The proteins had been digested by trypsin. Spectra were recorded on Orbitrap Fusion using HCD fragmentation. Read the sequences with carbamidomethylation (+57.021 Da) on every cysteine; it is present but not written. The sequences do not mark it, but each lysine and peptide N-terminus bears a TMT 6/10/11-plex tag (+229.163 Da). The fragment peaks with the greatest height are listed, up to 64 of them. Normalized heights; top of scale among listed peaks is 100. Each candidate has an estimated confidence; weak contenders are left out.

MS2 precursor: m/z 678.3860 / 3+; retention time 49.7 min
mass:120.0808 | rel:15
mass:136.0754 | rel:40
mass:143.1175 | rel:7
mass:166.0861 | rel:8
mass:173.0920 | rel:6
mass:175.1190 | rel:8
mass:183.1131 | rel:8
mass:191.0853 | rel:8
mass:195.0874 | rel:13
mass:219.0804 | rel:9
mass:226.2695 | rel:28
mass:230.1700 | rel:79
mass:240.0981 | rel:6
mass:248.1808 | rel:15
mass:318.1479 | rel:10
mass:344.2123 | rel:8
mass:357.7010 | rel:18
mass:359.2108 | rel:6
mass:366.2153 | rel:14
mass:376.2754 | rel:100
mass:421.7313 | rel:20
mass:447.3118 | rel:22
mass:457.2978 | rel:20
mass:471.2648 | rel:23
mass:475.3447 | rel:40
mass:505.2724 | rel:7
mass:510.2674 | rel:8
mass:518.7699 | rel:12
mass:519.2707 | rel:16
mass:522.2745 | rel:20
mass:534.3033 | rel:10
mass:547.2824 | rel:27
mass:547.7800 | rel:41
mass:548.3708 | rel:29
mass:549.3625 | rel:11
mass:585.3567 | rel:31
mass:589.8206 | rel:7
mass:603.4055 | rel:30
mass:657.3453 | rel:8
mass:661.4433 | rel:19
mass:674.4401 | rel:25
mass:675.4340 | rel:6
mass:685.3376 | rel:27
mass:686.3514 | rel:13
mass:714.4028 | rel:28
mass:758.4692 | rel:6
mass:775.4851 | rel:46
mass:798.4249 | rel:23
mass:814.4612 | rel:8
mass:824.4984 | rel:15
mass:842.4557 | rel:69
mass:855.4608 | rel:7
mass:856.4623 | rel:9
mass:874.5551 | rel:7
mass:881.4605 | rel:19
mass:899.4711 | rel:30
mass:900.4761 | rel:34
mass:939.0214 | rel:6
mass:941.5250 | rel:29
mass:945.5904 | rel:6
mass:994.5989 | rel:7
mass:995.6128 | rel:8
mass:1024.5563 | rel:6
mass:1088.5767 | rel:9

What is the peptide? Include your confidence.
#1 NLQEQVM(ox)AVTAQVK (secure)

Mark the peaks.
376.2754 → y1
475.3447 → y2
603.4055 → y3
674.4401 → y4
775.4851 → y5
874.5551 → y6
945.5904 → y7
344.2123 → b1
457.2978 → b2
585.3567 → b3
714.4028 → b4
842.4557 → b5
941.5250 → b6
758.4692 → y5-NH3
1024.5563 → b7-CH4SO
814.4612 → a5
318.1479 → VM(ox)A internal
230.1700 → whole tag

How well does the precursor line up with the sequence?
The computed m/z is 678.3870; the error is therefore -1.5 ppm.

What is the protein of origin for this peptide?
Neuroguidin (NGDN, Q8NEJ9), residues 20 to 33.

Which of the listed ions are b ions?
b1, b2, b3, b4, b5 and b6.